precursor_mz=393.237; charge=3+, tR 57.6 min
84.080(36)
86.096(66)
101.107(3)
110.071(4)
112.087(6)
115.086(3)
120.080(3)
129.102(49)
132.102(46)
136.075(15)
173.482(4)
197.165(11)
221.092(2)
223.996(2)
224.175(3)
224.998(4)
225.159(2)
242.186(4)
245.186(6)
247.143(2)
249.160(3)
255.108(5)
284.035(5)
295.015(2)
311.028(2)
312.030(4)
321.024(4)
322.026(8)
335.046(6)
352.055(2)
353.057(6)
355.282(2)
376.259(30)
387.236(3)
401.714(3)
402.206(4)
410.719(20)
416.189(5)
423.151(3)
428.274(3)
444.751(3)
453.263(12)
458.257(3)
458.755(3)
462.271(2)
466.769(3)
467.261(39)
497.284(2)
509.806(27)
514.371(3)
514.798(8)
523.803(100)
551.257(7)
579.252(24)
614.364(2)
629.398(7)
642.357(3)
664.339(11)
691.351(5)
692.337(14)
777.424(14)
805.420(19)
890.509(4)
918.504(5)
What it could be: {"KIYGSDRILL": "99%"}
Formula: C54H92N14O15
Theoretical neutral mass: 1176.6867 Da
Explained intensity: 55%
Backbone bonds with an ion: 7 of 9
Protein: Dolichol-phosphate mannosyltransferase subunit 1 (DPM1, O60762)
Position in protein: 80-89
Species: Homo sapiens
Observed mass: 1176.689 Da
Order taken from the database: K1-I2, Y3-G4
Annotation:
84.08	immonium K-NH3
86.10	immonium L/I
101.11	a1
112.09	immonium R-NH3
132.10	y1
136.08	immonium Y
221.09	internal-YG
224.18	b2-H2O
225.16	b2-NH3
242.19	b2
245.19	y2
401.71	b7-H2O++
402.21	b7-NH3++
410.72	b7++
416.19	internal-GSDR
423.15	internal-YGSD
458.26	b8-H2O++
458.76	b8-H2O++ iso1
462.27	b4
467.26	b8++
514.37	y4
514.80	b9-H2O++
523.80	b9++
629.40	y5
918.50	y8-H2O

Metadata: The sample was taken from Homo sapiens. Sample conditions: run type: fraction series; strain: SK-N-MC expressing HLA-A*02:01; material: cells; health: Ewing sarcoma; treatment: interferon gamma; dose: 100 IU/mL; time: 24 h; extract: HLA class I peptides (bb7.2 immunoprecipitation); fraction: 3. Enzyme: none (no digestion step). Mass spectrometer: Orbitrap Fusion. Fragmentation method: HCD.